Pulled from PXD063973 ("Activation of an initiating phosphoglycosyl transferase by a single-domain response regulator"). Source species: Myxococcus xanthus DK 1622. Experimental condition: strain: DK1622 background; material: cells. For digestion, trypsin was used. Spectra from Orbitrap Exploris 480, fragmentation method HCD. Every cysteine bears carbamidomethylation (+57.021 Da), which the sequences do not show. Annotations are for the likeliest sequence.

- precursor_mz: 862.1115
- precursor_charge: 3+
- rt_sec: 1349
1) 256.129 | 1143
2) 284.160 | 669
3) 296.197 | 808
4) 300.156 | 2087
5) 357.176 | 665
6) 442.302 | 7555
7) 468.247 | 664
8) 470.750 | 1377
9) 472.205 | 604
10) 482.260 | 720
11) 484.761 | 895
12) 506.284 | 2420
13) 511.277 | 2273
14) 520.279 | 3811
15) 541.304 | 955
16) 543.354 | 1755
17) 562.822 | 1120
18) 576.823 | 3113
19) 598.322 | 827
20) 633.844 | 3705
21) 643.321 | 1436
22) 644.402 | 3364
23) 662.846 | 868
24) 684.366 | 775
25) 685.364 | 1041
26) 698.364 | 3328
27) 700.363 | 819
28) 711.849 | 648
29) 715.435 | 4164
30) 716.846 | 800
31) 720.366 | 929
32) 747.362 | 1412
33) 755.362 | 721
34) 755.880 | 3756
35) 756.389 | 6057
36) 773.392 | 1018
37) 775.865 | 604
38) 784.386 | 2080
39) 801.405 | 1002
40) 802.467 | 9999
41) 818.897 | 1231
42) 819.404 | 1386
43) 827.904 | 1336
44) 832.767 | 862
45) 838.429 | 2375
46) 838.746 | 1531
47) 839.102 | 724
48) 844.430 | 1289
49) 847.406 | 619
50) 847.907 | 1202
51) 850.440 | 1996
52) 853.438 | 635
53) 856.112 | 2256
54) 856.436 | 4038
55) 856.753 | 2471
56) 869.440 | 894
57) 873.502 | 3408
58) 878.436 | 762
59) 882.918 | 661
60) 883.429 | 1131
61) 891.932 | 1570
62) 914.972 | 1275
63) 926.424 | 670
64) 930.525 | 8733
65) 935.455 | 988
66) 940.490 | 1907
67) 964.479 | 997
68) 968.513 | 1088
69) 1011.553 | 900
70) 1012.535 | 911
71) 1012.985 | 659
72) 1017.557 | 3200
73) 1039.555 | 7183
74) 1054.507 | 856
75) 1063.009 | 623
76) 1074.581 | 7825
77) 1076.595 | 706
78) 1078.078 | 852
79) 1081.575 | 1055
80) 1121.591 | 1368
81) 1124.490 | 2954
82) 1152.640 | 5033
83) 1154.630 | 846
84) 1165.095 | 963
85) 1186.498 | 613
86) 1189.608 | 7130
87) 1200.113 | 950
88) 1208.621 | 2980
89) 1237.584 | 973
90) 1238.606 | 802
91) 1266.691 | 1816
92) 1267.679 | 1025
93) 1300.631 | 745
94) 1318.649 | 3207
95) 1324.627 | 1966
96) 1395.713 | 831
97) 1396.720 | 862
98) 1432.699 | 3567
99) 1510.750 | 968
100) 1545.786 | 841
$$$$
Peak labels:
y8: 802.47
y10: 930.53
y12: 1074.58
y4: 442.30
b11: 1039.56
y13: 1189.61
b8: 756.39
b12: 1152.64
y7: 715.44
precursor-NH3+++: 856.44
b11++: 520.28
b15++: 755.88
b13++: 633.84
y15: 1432.70
y9: 873.50
y6: 644.40
b14++: 698.36
y14: 1318.65
y11: 1017.56
b12++: 576.82
y25++: 1208.62
y26+++: 838.43
b11-H2O++: 511.28
precursor-H2O+++: 856.11
b16++: 784.39
b10: 940.49
b13: 1266.69
y5: 543.35
b19++: 891.93
b7: 643.32
b15-NH3++: 747.36
b17-NH3++: 819.40
b10++: 470.75
y23++: 1121.59
b17++: 827.90
y19++: 914.97
b17-H2O++: 818.90
b18-NH3++: 847.91
b3: 256.13
b19-NH3++: 883.43
y16++: 773.39
b20++: 935.46
b15: 1510.75
y24++: 1165.10
y25-NH3++: 1200.11
a11: 1011.55
b14 isotope: 1396.72
y22++: 1078.08
y16: 1545.79
b14: 1395.71
PVV internal: 296.20
y15++: 716.85
y14-H2O: 1300.63
PSV internal: 284.16
LNE internal: 357.18
b19-H2O++: 882.92
b22-NH3++: 1012.99
b23-H2O++: 1063.01
b18-H2O++: 847.41
b16-NH3++: 775.87
LNED internal: 472.21
Leading candidate: APSSSGRLPSVLNEDGSGASATTPVVK
Confidence: 0.99
Other candidates: none found
Theoretical neutral mass: 2583.3140 Da
Intensity explained: 78%
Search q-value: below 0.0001
From protein: Glycosyl transferase, group 1 (MXAN_2992, Q1D822)
Species: Myxococcus xanthus
Measured neutral mass: 2583.313 Da
Likely also present: VAEVSICYTGDVANPK, 2+, precursor 861.92. Ions: b3 300.16, y7 700.36, y9 964.48, y11 1237.58, y12 1324.63